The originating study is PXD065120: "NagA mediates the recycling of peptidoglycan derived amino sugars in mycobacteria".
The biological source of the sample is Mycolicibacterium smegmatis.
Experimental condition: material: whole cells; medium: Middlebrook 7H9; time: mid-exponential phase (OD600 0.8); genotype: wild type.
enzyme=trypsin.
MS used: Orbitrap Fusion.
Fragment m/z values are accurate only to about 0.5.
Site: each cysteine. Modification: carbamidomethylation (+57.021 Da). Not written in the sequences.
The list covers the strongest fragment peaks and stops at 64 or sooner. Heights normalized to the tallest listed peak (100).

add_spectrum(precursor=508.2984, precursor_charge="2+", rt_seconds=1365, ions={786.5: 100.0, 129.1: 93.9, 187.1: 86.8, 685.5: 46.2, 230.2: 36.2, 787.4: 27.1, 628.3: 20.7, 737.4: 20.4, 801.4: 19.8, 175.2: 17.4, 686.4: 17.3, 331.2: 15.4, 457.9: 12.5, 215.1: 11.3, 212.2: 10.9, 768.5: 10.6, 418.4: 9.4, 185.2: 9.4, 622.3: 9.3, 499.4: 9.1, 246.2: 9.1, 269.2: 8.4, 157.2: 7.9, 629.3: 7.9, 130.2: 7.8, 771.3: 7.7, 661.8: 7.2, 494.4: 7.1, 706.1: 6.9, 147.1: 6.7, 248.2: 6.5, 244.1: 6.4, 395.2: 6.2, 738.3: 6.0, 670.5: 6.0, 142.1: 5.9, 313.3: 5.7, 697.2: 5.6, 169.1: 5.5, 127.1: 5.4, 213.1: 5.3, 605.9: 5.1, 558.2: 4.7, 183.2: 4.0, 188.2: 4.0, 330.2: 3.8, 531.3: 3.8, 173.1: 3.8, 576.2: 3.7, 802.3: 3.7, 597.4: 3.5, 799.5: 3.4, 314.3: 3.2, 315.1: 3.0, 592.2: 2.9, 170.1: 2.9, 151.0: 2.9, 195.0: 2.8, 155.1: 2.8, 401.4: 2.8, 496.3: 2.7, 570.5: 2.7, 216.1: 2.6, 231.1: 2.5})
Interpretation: TKTGPLSGVR
Match confidence: confident
Chemical formula: C43H78N14O14 | Monoisotopic mass: 1014.5822 Da | Share of listed intensity explained: 44% | Bonds covered: 7 of 9 | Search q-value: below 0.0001 | Protein: Alpha-methylacyl-CoA racemase (far, I7G8P8) | Position in protein: 2-11 | Protein's organism: Mycolicibacterium smegmatis | Neutral mass: 1014.582 Da | Order taken from the database: S7-V9
Explained peaks:
157.2 → y1-H2O
175.2 → y1
212.2 → b2-H2O
230.2 → b2
331.2 → b3 or y3
418.4 → y4
457.9 → y9(2+)
499.4 → p-H2O(2+)
531.3 → y5
628.3 → y6
629.3 → y6 iso1
685.5 → y7
686.4 → y7 iso1
768.5 → y8-H2O
786.5 → y8
787.4 → y8 iso1